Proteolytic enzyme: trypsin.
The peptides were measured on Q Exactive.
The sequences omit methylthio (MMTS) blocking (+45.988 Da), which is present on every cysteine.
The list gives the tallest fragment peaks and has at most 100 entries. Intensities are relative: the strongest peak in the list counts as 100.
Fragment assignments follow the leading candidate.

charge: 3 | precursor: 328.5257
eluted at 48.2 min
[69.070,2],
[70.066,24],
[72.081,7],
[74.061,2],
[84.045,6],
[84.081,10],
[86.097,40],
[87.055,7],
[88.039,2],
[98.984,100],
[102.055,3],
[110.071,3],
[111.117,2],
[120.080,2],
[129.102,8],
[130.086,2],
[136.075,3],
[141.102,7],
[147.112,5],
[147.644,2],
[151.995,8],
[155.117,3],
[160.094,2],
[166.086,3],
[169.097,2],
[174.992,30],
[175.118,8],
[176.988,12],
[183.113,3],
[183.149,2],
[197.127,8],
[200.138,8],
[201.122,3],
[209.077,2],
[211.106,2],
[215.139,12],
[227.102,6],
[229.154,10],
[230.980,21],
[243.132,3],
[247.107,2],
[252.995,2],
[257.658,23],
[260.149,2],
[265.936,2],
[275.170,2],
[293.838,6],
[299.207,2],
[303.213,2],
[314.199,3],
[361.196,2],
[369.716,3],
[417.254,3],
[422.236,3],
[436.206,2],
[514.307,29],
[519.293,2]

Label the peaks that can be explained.
175.118 (y_1 +R) | 303.213 (y_2 +K) | 417.254 (y_3 +N) | 514.307 (y_4 +P) | 257.658 (y_4(2+)) | 314.199 (y_5(2+) +I) | 369.716 (y_6-H2O(2+)) | 211.106 (b_2-NH3) | 87.055 (a_1) | 200.138 (a_2) | 70.066 (immonium P) | 84.045 (immonium E-H2O) | 84.081 (immonium K-NH3) | 86.097 (immonium L/I) | 102.055 (immonium E)

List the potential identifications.
#1 NLEIPNKR - 0.95